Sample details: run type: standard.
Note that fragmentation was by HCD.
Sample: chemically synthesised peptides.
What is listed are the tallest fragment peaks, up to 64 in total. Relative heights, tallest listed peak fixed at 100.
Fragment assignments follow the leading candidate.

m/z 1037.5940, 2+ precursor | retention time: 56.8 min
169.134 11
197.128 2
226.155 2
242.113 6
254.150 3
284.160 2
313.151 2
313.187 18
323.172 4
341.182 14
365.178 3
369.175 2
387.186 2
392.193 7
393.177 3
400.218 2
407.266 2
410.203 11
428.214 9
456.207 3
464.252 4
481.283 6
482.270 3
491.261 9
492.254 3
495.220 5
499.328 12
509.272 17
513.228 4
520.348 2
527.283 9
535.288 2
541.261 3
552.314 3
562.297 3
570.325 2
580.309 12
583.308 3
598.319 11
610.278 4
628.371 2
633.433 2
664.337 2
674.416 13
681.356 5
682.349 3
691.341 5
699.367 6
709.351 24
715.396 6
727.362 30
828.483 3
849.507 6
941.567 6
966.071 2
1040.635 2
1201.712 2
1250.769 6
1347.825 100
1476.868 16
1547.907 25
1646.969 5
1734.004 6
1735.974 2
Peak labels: 499.328 is y5; 628.371 is y6 +E; 715.396 is y7 +S; 828.483 is y8 +L; 941.567 is y9 +L; 1040.635 is y10 +V; 1250.769 is y12 +PL; 1347.825 is y13 +P; 674.416 is y13^2; 1476.868 is y14 +E; 1547.907 is y15 +A; 1646.969 is y16 +V; 1734.004 is y17 +S; 242.113 is b3 +SGP; 341.182 is b4 +V; 428.214 is b5 +S; 527.283 is b6 +V; 598.319 is b7 +A; 727.362 is b8 +E; 323.172 is b4-H2O; 410.203 is b5-H2O; 509.272 is b6-H2O; 580.309 is b7-H2O; 709.351 is b8-H2O; 313.187 is a4; 400.218 is a5; 570.325 is a7; 699.367 is a8; 169.134 is int. PV-CO; 197.128 is int. PV; 254.150 is int. GPV; 284.160 is int. PVS; 387.186 is int. SVAE; 407.266 is int. PPLV; 520.348 is int. PPLVL; 583.308 is int. PVSVAE; 633.433 is int. PPLVLL
Ranking:
1) SGPVSVAEPPLVLLSEPLAAK (confident, 99%)
Molecular formula: C95H160N22O29 | Theoretical neutral mass: 2073.1722 Da | Precursor error: +0.6 ppm | Bond coverage: 13 of 20 | Order not shown by the fragments: S1-P3, P10-L11, P17-K21